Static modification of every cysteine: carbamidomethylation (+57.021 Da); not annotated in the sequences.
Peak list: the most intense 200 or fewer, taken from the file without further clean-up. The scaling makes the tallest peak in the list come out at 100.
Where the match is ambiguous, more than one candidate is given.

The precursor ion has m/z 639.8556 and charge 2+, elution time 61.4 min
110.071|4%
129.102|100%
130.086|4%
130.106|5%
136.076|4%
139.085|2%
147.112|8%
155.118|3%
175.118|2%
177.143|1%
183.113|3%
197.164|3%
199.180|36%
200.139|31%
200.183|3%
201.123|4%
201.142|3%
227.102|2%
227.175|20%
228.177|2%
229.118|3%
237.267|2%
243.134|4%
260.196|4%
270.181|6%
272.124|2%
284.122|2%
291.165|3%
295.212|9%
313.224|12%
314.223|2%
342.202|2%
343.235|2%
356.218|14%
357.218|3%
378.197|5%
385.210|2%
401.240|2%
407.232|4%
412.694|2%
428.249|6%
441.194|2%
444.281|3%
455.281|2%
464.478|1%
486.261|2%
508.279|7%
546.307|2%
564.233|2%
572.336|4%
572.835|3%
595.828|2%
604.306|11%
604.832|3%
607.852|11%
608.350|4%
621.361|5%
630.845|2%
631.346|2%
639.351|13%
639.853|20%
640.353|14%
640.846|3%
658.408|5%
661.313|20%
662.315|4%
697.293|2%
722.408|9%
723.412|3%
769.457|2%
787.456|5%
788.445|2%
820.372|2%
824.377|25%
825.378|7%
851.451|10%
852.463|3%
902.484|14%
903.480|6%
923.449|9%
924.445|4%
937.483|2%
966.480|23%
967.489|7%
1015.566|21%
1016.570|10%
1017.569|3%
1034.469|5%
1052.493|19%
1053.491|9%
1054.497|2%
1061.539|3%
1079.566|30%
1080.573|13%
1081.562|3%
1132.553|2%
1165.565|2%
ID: AKLDETLTM(ox)LK
Confidence in the match: high
Chemical formula: C55H99N13O19S | Share of listed intensity explained: 57% | Cleavages seen: 9 of 10 | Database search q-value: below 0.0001 | Species: Bacillus atrophaeus | Neutral mass: 1277.697 Da
Marked peaks: 129.102 -> y1-H2O, 130.086 -> y1-NH3, 130.106 -> y1-H2O M+1, 147.112 -> y1, 183.113 -> b2-NH3, 200.139 -> b2, 201.142 -> b2 M+1, 260.196 -> y2, 295.212 -> b3-H2O, 313.224 -> b3, 343.235 -> y3-CH4SO, 407.232 -> y3, 428.249 -> b4, 444.281 -> y4-CH4SO, 508.279 -> y4, 607.852 -> precursor-CH4SO++, 608.350 -> precursor-CH4SO++ M+1, 621.361 -> y5, 630.845 -> precursor-H2O++, 631.346 -> precursor-H2O++ M+1, 639.853 -> precursor++, 640.353 -> precursor++ M+1, 658.408 -> y6-CH4SO, 722.408 -> y6, 723.412 -> y6 M+1, 787.456 -> y7-CH4SO, 851.451 -> y7, 902.484 -> y8-CH4SO, 903.480 -> y8-CH4SO M+1, 966.480 -> y8, 967.489 -> y8 M+1, 1015.566 -> y9-CH4SO, 1016.570 -> y9-CH4SO M+1, 1017.569 -> y9-CH4SO M+2, 1079.566 -> y9, 1080.573 -> y9 M+1
Likely interfering peptide: IIEVYGPESSGK [z=2] - 227.175 -> b2, 291.165 -> y3, 356.218 -> b3, 378.197 -> y4, 661.313 -> y7, 824.377 -> y8, 923.449 -> y9, 1052.493 -> y10, 1132.553 -> b11, 1165.565 -> y11

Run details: In terms of species, the sample is from Bacillus atrophaeus ATCC 9372. Sample conditions: strain: ATCC 9372; material: spores; extract: SDS-PAGE single band, trypsin digest. Protease used: trypsin. The experiment used Q Exactive HF as its mass spectrometer.